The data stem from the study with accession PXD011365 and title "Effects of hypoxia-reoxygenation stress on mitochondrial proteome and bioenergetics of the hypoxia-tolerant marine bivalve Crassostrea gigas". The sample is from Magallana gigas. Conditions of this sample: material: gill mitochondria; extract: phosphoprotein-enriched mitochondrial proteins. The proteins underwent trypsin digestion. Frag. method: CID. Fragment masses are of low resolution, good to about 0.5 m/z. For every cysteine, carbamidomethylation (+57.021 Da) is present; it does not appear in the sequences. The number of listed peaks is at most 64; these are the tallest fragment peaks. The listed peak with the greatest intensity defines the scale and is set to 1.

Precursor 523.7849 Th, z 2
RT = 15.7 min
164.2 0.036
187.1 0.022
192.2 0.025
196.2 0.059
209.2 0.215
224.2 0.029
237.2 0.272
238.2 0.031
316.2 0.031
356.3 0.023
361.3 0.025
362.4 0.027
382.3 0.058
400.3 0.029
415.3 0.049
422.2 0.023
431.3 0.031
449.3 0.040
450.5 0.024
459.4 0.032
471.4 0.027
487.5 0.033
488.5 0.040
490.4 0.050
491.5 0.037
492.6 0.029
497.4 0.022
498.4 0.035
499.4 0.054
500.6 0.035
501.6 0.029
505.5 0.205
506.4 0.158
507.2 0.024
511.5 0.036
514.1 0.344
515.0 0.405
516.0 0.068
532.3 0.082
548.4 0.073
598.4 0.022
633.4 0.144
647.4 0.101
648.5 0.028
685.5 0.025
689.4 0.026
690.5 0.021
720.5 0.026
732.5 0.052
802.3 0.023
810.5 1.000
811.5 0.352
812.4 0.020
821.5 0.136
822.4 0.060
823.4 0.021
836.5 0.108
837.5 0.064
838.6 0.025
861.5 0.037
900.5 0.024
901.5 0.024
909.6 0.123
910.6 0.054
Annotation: y4 (362.4), y5 +S (449.3), y6 +V (548.4), y7 +V (647.4), y8 +Y (810.5), y9 +V (909.6), b2 +HV (237.2), b3 +Y (400.3), b4 +V (499.4), b5 +V (598.4), b6 +S (685.5), b9 +SAG (900.5), y5-H2O (431.3), b3-H2O (382.3), a2 (209.2), a4 (471.4), prec-H2O++ (515.0), y7 M+1 (648.5), y8 M+1 (811.5), y9 M+1 (910.6)
Best candidate: HVYVVSSAGK (0.99)
Modifications: none
Chemical formula: C47H75N13O14
Monoisotopic mass: 1045.5556 Da
Explained intensity: 55%
Bond coverage: 7 of 9
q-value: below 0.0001
Observed mass: 1045.555 Da